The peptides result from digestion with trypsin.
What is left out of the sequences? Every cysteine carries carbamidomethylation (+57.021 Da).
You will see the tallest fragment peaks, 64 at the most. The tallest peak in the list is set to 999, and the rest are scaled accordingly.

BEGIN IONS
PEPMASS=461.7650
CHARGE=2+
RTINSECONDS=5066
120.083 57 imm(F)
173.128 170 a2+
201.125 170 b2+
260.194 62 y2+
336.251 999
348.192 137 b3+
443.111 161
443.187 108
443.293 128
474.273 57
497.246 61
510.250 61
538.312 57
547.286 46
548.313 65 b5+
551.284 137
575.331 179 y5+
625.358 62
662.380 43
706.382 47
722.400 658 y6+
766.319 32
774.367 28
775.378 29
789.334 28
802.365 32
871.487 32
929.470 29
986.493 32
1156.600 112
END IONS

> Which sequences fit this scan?
1. SLFISDIK: fairly high, 95%

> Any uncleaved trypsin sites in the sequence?
None were missed.

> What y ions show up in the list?
y2, y5 and y6.

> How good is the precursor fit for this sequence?
Error in ppm: -1.8 (calculated m/z 461.7658).